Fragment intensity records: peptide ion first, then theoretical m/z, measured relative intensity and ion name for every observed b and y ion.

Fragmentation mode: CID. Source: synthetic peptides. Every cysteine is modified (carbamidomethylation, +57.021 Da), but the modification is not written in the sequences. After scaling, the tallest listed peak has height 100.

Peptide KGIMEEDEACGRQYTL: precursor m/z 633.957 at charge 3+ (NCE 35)
• 186.124 1 "b2"
• 233.150 5 "y2"
• 280.149 1 "b5 2+"
• 299.208 1 "b3"
• 369.201 1 "y6 2+"
• 396.213 1 "y3"
• 402.184 1 "b7 2+"
• 430.248 1 "b4"
• 449.216 5 "y7 2+"
• 466.705 3 "b8 2+"
• 484.735 3 "y8 2+"
• 502.224 8 "b9 2+"
• 524.271 2 "y4"
• 549.256 1 "y9 2+"
• 559.291 5 "b5"
• 582.239 7 "b10 2+"
• 606.769 1 "y10 2+"
• 610.750 2 "b11 2+"
• 671.291 1 "y11 2+"
• 680.373 1 "y5"
• 688.800 10 "b12 2+"
• 735.812 1 "y12 2+"
• 737.394 7 "y6"
• 752.830 16 "b13 2+"
• 801.332 1 "y13 2+"
• 803.360 2 "b7"
• 834.361 61 "b14 2+"
• 857.874 1 "y14 2+"
• 884.885 100 "b15 2+"
• 897.425 5 "y7"
• 932.403 5 "b8"
• 968.462 1 "y8"
• 1003.440 4 "b9"
• 1097.504 1 "y9"
• 1163.471 1 "b10"
• 1376.593 1 "b12"

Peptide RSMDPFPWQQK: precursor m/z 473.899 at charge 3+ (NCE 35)
• 138.089 1 "y2 2+"
• 147.113 3 "y1"
• 188.094 1 "b3 2+"
• 202.119 1 "y3 2+"
• 244.140 1 "b2"
• 275.171 1 "y2"
• 294.134 8 "b5 2+"
• 295.158 1 "y4 2+"
• 343.685 100 "y5 2+"
• 367.668 31 "b6 2+"
• 375.181 1 "b3"
• 403.230 2 "y3"
• 416.195 6 "b7 2+"
• 417.219 6 "y6 2+"
• 465.745 7 "y7 2+"
• 490.208 5 "b4"
• 509.234 2 "b8 2+"
• 523.259 1 "y8 2+"
• 573.263 4 "b9 2+"
• 587.261 42 "b5"
• 589.309 8 "y4"
• 632.295 2 "y10 2+"
• 637.293 5 "b10 2+"
• 686.362 61 "y5"
• 734.329 33 "b6"
• 831.382 1 "b7"
• 833.430 1 "y6"
• 1045.510 1 "y8"
• 1263.583 1 "y10"

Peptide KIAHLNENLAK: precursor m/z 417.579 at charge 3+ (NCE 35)
• 147.113 10 "y1"
• 157.115 1 "b3 2+"
• 166.121 1 "y3 2+"
• 218.150 6 "y2"
• 223.142 1 "y4 2+"
• 225.645 6 "b4 2+"
• 242.186 1 "b2"
• 282.187 5 "b5 2+"
• 287.663 1 "y5 2+"
• 313.223 1 "b3"
• 331.234 24 "y3"
• 339.208 6 "b6 2+"
• 344.685 2 "y6 2+"
• 401.227 41 "y7 2+"
• 403.730 3 "b7 2+"
• 445.277 9 "y4"
• 450.282 24 "b4"
• 460.751 5 "b8 2+"
• 469.756 23 "y8 2+"
• 505.275 43 "y9 2+"
• 517.293 12 "b9 2+"
• 552.812 28 "b10 2+"
• 561.817 100 "y10 2+"
• 563.366 2 "b5"
• 574.320 21 "y5"
• 677.409 1 "b6"
• 688.362 37 "y6"
• 801.446 8 "y7"
• 806.452 1 "b7"
• 920.495 1 "b8"
• 938.505 1 "y8"
• 1009.543 1 "y9"
• 1033.579 1 "b9"

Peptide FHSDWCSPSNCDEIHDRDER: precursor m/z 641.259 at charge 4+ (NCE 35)
• 210.098 1 "y3 2+"
• 230.777 1 "y5 3+"
• 244.100 1 "b4 2+"
• 285.135 4 "b2"
• 288.148 1 "y4 2+"
• 304.162 9 "y2"
• 314.158 1 "y7 3+"
• 337.140 2 "b5 2+"
• 345.662 2 "y5 2+"
• 372.167 1 "b3"
• 414.191 1 "y6 2+"
• 417.155 9 "b6 2+"
• 419.188 1 "y3"
• 448.858 1 "y10 3+"
• 460.671 17 "b7 2+"
• 470.733 1 "y7 2+"
• 486.872 4 "y11 3+"
• 487.194 4 "b4"
• 509.198 1 "b8 2+"
• 515.883 1 "y12 3+"
• 535.255 2 "y8 2+"
• 548.234 75 "y13 3+"
• 552.714 1 "b9 2+"
• 575.290 2 "y4"
• 577.245 7 "y14 3+"
• 592.768 4 "y9 2+"
• 609.735 17 "b10 2+"
• 624.907 2 "b15 3+"
• 630.588 3 "y15 3+"
• 672.784 9 "y10 2+"
• 673.273 9 "b5"
• 689.751 1 "b11 2+"
• 690.317 1 "y5"
• 692.615 1 "y16 3+"
• 715.283 1 "b17 3+"
• 729.805 8 "y11 2+"
• 730.957 4 "y17 3+"
• 759.968 11 "y18 3+"
• 773.321 12 "y12 2+"
• 796.640 1 "b19 3+"
• 811.785 1 "b13 2+"
• 821.847 100 "y13 2+"
• 827.375 1 "y6"
• 833.304 7 "b6"
• 865.363 33 "y14 2+"
• 920.336 13 "b7"
• 936.857 1 "b15 2+"
• 940.460 1 "y7"
• 945.379 2 "y15 2+"
• 994.370 1 "b16 2+"
• 1069.502 1 "y8"
• 1104.420 1 "b9"
• 1184.529 1 "y9"
• 1218.463 1 "b10"
• 1493.521 1 "b12"

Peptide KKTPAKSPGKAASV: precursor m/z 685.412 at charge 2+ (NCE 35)
• 205.118 8 "y2"
• 257.197 8 "b2"
• 358.245 16 "b3"
• 371.235 6 "b7 2+"
• 419.761 2 "b8 2+"
• 458.267 5 "y10 2+"
• 475.287 25 "y5"
• 506.793 2 "y11 2+"
• 512.319 13 "b10 2+"
• 526.335 4 "b5"
• 532.309 3 "y6"
• 547.838 17 "b11 2+"
• 557.317 39 "y12 2+"
• 583.356 69 "b12 2+"
• 621.364 100 "y13 2+"
• 626.872 51 "b13 2+"
• 629.362 66 "y7"
• 654.430 67 "b6"
• 716.394 24 "y8"
• 741.462 5 "b7"
• 838.515 2 "b8"
• 844.489 14 "y9"
• 895.536 12 "b9"
• 1012.579 88 "y11"
• 1023.631 5 "b10"
• 1113.626 25 "y12"

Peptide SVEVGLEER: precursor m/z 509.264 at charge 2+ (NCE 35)
• 175.119 2 "y1"
• 187.108 31 "b2"
• 273.648 1 "y4 2+"
• 302.158 1 "y5 2+"
• 304.162 10 "y2"
• 316.150 35 "b3"
• 415.219 46 "b4"
• 416.214 28 "y7 2+"
• 433.204 26 "y3"
• 465.748 1 "y8 2+"
• 472.240 9 "b5"
• 546.288 16 "y4"
• 585.324 12 "b6"
• 603.310 100 "y5"
• 702.378 55 "y6"
• 714.367 5 "b7"
• 831.421 100 "y7"
• 843.409 3 "b8"

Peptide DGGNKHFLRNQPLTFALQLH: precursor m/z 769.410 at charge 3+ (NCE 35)
• 230.077 1 "b3"
• 269.161 12 "y2"
• 305.141 1 "b6 2+"
• 344.120 3 "b4"
• 397.219 5 "y3"
• 415.232 6 "y7 2+"
• 435.217 2 "b8 2+"
• 472.215 6 "b5"
• 510.303 6 "y4"
• 513.267 9 "b9 2+"
• 520.300 5 "y9 2+"
• 570.289 13 "b10 2+"
• 581.341 8 "y5"
• 584.330 7 "y10 2+"
• 609.274 5 "b6"
• 634.318 30 "b11 2+"
• 641.351 8 "y11 2+"
• 682.845 17 "b12 2+"
• 719.402 18 "y12 2+"
• 728.409 18 "y6"
• 739.387 33 "b13 2+"
• 756.342 20 "b7"
• 775.944 5 "y13 2+"
• 789.910 9 "b14 2+"
• 829.457 14 "y7"
• 849.478 28 "y14 2+"
• 869.426 9 "b8"
• 898.963 39 "b16 2+"
• 918.007 46 "y15 2+"
• 942.541 8 "y8"
• 955.505 52 "b17 2+"
• 982.055 6 "y16 2+"
• 1019.534 100 "b18 2+"
• 1025.528 5 "b9"
• 1039.594 23 "y9"
• 1067.587 22 "y18 2+"
• 1076.077 75 "b19 2+"
• 1139.570 5 "b10"
• 1167.652 1 "y10"
• 1267.629 5 "b11"
• 1281.695 1 "y11"
• 1364.682 3 "b12"
• 1437.796 1 "y12"
• 1477.766 1 "b13"
• 1550.880 1 "y13"

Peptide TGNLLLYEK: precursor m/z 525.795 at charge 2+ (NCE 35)
• 159.076 4 "b2"
• 273.119 23 "b3"
• 276.155 10 "y2"
• 386.203 28 "b4"
• 389.739 1 "y6 2+"
• 439.219 55 "y3"
• 446.761 10 "y7 2+"
• 475.271 1 "y8 2+"
• 499.287 27 "b5"
• 552.303 66 "y4"
• 612.372 20 "b6"
• 665.387 100 "y5"
• 775.435 6 "b7"
• 778.471 41 "y6"
• 892.514 37 "y7"
• 904.477 9 "b8"
• 949.535 7 "y8"

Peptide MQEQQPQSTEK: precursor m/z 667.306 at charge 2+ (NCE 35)
• 260.106 16 "b2"
• 276.155 2 "y2"
• 345.177 1 "y6 2+"
• 377.203 5 "y3"
• 389.149 13 "b3"
• 409.206 1 "y7 2+"
• 464.235 13 "y4"
• 473.235 1 "y8 2+"
• 517.208 11 "b4"
• 537.757 2 "y9 2+"
• 601.786 9 "y10 2+"
• 645.266 38 "b5"
• 689.346 100 "y6"
• 742.319 1 "b6"
• 817.405 22 "y7"
• 870.377 7 "b7"
• 945.464 21 "y8"
• 957.409 4 "b8"
• 1058.457 3 "b9"
• 1074.506 50 "y9"
• 1187.500 3 "b10"
• 1202.565 1 "y10"